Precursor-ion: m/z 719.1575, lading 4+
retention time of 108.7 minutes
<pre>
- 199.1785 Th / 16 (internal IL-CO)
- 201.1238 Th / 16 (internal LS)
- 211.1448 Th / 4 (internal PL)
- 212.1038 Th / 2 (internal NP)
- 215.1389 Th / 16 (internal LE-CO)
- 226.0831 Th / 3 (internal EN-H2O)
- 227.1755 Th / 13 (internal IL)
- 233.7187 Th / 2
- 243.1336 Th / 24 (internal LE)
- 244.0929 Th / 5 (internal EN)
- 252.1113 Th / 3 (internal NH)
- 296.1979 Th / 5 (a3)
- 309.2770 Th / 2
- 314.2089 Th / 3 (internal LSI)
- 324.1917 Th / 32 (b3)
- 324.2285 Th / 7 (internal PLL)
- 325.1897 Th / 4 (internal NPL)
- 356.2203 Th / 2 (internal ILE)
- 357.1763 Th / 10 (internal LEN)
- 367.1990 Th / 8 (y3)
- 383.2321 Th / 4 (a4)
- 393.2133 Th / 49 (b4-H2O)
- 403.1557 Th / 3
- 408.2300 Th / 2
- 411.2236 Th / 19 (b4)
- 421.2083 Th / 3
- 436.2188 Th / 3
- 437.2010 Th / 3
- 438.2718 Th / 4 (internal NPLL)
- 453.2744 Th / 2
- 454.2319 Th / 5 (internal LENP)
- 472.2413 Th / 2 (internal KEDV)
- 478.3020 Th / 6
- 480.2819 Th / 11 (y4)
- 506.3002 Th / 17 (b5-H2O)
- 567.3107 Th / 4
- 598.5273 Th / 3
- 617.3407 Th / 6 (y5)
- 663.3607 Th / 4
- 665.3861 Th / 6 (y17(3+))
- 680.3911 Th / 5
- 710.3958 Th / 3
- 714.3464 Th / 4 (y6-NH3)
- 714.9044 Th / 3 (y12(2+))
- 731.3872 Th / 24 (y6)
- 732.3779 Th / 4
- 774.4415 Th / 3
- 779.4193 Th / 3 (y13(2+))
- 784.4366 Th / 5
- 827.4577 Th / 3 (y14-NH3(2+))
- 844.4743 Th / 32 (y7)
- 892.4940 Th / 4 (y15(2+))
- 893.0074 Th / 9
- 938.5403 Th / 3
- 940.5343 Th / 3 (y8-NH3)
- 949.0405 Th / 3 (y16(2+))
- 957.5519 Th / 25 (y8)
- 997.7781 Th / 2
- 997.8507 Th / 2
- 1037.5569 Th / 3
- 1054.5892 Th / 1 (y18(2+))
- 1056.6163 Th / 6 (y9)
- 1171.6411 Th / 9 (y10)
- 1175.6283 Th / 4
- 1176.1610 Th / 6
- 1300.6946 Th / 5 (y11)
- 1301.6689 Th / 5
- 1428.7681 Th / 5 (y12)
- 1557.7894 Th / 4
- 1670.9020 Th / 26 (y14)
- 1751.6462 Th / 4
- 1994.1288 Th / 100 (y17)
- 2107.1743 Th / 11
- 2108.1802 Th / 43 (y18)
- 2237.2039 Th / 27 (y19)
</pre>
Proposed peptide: [Gln->pyro-Glu]-QVLSILENPLLLEKEDVLINHLGYK, secure, 99%
Calculated mass: 2872.5950 Da
Precursor error: +2.1 ppm
Matched intensity: 85%
Cleavages seen: 19 of 24
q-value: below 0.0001
Taxon: Sordaria macrospora
Residues whose order the peaks leave open: Q1-L3, G23-K25

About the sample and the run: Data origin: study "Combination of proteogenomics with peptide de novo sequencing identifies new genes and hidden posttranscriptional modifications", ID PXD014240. The sample analysed here came from Sordaria macrospora. Sample conditions: strain: R19027 (wild type); genotype: wild type; genome: PRJNA391581; material: mycelium; time: 7 days; medium: BMM liquid medium; method: trypsin digestion, pH 8. Enzyme: trypsin.